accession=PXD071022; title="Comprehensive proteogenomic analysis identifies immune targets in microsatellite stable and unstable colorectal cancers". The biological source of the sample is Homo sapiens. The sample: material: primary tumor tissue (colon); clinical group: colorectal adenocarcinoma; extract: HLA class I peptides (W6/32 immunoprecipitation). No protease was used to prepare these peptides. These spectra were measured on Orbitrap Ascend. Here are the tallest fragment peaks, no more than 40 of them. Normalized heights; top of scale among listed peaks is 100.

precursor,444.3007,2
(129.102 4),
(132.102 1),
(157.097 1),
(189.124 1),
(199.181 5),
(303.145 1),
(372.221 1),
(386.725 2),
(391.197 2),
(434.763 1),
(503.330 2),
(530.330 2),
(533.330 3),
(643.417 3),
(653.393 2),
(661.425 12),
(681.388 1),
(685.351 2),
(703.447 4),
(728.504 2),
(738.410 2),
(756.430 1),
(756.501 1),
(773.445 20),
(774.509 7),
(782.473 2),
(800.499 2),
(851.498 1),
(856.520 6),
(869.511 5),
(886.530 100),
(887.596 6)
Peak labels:
- y1, 132.102
- a2, 199.181
- y5, 533.330
- y6-H2O, 643.417
- y6, 661.425
- a7, 728.504
- b7, 756.501
- y7, 774.509
- precursor, 887.596
Best candidate: ILKSKSVL
Confidence: 99%
Precursor error: +1.9 ppm
Matched intensity: 19%
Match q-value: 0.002
Source protein: Carbonic anhydrase-related protein (CA8, P35219)
Protein positions: 92-99
Species: Homo sapiens